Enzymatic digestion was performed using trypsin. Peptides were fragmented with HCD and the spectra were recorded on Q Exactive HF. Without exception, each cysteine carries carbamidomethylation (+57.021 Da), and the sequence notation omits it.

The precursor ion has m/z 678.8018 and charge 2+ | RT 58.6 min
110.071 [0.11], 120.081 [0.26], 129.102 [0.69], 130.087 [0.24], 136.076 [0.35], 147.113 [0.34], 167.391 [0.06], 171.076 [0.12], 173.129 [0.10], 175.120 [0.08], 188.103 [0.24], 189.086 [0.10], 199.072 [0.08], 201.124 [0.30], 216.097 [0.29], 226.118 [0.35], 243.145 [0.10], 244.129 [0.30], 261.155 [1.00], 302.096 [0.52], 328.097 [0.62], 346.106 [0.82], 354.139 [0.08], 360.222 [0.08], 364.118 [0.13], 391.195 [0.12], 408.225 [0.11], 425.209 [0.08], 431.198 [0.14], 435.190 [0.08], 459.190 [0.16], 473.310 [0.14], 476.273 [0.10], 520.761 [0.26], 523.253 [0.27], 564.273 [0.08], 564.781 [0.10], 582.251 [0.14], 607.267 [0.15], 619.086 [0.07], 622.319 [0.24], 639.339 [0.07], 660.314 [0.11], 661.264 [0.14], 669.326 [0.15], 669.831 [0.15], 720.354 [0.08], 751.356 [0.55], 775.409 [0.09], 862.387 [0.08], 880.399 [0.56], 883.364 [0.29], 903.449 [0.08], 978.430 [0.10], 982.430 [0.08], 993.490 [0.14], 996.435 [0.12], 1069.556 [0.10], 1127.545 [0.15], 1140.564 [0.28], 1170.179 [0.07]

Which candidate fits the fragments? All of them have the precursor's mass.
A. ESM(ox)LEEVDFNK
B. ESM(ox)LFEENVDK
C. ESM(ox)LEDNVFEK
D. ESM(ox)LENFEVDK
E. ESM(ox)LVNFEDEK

A, peptide ESM(ox)LEEVDFNK. Matching b and y ions: 9 for A, 4 for B, 5 for C, 5 for D and 4 for E.

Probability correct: 99%
Peak labels: y2+ (261.155) | b3-H2O+ (346.106) | y1-H2O+ (129.102) | y7+ (880.399) | y6+ (751.356) | y1+ (147.113) | y2-NH3+ (244.129) | y4+ (523.253) | imm(F) (120.081) | y1-NH3+ (130.087) | y5+ (622.319) | b4-H2O+ (459.190) | y8+ (993.490) | b3+ (364.118) | y3-NH3+ (391.195) | y3+ (408.225) | a2+ (189.086) | y2-H2O+ (243.145) | b2-H2O+ (199.072) | y7-H2O+ (862.387)